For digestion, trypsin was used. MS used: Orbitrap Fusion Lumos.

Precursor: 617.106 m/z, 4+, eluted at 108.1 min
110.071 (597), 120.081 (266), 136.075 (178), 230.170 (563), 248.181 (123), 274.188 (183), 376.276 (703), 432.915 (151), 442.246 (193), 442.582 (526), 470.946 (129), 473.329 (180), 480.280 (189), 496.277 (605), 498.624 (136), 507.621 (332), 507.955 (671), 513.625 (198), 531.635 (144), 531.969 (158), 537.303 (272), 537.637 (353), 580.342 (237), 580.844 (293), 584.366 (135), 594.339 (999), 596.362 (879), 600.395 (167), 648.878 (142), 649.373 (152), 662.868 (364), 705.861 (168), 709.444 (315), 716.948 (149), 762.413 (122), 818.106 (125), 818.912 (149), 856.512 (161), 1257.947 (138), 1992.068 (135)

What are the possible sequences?
[TMT6plex]-DDSSK[TMT6plex]PVHLTAFLGYK[TMT6plex] (prob. 0.99)

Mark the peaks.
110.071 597 imm. H
120.081 266 imm. F
136.075 178 imm. Y
230.170 563 cleaved tag
248.181 123 none
274.188 183 none
376.276 703 y1
432.915 151 none
442.246 193 b8+++
442.582 526 none
470.946 129 none
473.329 180 none
480.280 189 none
496.277 605 b5++
498.624 136 none
507.621 332 none
507.955 671 none
513.625 198 b10+++
531.635 144 none
531.969 158 none
537.303 272 b11+++
537.637 353 b11+++ isotope
580.342 237 none
580.844 293 none
584.366 135 none
594.339 999 b7++
596.362 879 y3
600.395 167 none
648.878 142 none
649.373 152 none
662.868 364 b8++
705.861 168 none
709.444 315 y4
716.948 149 none
762.413 122 none
818.106 125 none
818.912 149 none
856.512 161 y5
1257.947 138 none
1992.068 135 none

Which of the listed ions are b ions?
b5, b7, b8, b10 and b11.

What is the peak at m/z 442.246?
The identity of the m/z 442.246 peak is b8+++: the first 8 residues (DDSSKPVH), charge 3+.

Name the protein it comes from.
Large ribosomal subunit protein uL3 (RPL3, A0ABI7YCV3), residues 52 to 67.